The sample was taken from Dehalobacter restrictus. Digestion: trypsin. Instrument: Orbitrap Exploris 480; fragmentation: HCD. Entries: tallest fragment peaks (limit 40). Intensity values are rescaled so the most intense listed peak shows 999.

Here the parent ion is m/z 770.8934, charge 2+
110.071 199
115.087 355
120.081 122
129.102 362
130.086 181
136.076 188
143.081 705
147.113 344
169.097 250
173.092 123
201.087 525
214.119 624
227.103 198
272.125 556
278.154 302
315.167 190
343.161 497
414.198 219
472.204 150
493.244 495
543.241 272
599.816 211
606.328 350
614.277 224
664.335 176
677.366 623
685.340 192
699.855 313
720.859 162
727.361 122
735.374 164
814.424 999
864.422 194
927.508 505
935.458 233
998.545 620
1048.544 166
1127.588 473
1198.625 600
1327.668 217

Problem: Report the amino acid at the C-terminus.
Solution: The residue is lysine (K).

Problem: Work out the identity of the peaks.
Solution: 147.113: y1, 278.154: y2, 493.244: y4, 606.328: y5, 677.366: y6, 814.424: y7, 927.508: y8, 998.545: y9, 1127.588: y10, 1198.625: y11, 599.816: y11++, 1327.668: y12, 664.335: y12++, 699.855: y13++, 735.374: y14++, 143.081: b2, 214.119: b3, 343.161: b4, 414.198: b5, 543.241: b6, 614.277: b7, 727.361: b8, 864.422: b9, 935.458: b10, 1048.544: b11, 129.102: y1-H2O, 130.086: y1-NH3, 115.087: a2, 315.167: a4, 173.092: int(AE-CO), 201.087: int(AE), 272.125: int(AAE), 110.071: imm(H)

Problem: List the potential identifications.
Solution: AAAEAEALHALSQMK (0.99)

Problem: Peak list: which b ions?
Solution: b2, b3, b4, b5, b6, b7, b8, b9, b10 and b11.